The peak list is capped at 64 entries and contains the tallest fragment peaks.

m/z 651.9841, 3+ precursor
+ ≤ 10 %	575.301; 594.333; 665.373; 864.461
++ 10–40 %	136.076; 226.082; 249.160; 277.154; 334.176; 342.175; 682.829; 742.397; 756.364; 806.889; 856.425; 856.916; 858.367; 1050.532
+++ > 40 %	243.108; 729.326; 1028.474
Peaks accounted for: 594.333 is y5, 665.373 is y6, 864.461 is y8, 1050.532 is y10, 682.829 is y13^2+, 756.364 is y14^2+, 806.889 is y15^2+, 856.425 is y16^2+, 243.108 is b2, 342.175 is b3, 226.082 is b2-NH3, 136.076 is Imm-Y
Ranking:
- NQVTFANEGEAQAAGYRK | probable
Molecular formula: C83H128N26O29 | Theoretical neutral mass: 1952.9341 Da | Precursor mass error: -1.8 ppm | Intensity explained: 41% | Cleavages seen: 8 of 17 | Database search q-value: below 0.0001 | Species: Pseudomonas putida | Precursor neutral mass: 1952.930 Da | Residues whose order the peaks leave open: N1-Q2, A6-E8, G9-E10, A11-Q12, A14-K18
Looks chimeric with: IYGIEPGNDGNR [z=2] - 277.154 is b2, 334.176 is b3, 729.326 is y7, 858.367 is y8, 1028.474 is y10

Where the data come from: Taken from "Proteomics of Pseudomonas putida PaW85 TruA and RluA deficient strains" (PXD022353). The sample analysed here came from Pseudomonas putida KT2440. Sample conditions: strain: PaW85 (KT2440 isogenic); material: whole cells; genotype: wild type; medium: M9 glucose + casamino acids; time: mid-log phase. Proteolysis: trypsin. Acquisition instrument: LTQ Orbitrap XL.